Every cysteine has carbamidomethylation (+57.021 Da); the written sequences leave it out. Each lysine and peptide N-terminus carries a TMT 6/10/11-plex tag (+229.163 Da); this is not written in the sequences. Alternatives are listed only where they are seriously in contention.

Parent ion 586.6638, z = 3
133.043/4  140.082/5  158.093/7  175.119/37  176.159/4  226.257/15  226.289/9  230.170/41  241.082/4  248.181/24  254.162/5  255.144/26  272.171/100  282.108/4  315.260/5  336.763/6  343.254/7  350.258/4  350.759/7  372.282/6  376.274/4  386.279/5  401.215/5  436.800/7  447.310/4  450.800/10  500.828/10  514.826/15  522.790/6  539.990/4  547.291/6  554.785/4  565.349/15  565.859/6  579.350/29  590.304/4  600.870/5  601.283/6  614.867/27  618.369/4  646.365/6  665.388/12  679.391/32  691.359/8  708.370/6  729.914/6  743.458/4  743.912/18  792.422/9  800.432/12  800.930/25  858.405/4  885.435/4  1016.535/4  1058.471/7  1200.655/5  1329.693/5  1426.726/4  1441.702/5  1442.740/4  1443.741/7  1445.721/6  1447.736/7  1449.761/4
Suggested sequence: LKAEQEAEEPR
Confidence: 0.99
Modifications: only the fixed ones; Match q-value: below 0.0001; From protein: SH2 domain-containing protein 4A (SH2D4A, Q9H788); Location: 104-114; Organism: Homo sapiens; Neutral mass: 1756.970 Da; Residues whose order the peaks leave open: none
Assignments:
mz,ion
158.093,y1-NH3+
175.119,y1+
230.170,tag ion
254.162,y2-H2O+
255.144,y2-NH3+
272.171,y2+
315.260,a1+
343.254,b1+
350.759,b2++
386.279,b3++
401.215,y3+
450.800,b4++
514.826,b5++
579.350,b6++
614.867,b7++
679.391,b8++
708.370,y10++
743.912,b9++
858.405,y7+
1058.471,y9+

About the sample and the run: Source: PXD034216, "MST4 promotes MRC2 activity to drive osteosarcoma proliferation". This sample is of Homo sapiens origin. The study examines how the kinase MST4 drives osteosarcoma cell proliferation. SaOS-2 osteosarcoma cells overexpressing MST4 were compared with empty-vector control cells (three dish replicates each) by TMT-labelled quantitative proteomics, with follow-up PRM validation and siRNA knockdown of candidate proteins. Recorded for this sample: strain: SaOS-2; material: osteosarcoma cells; tmt mix: MST4 overexpression and empty vector control, three replicates each. The digestion used trypsin. Fragmentation was carried out by HCD, with Orbitrap Fusion as the instrument.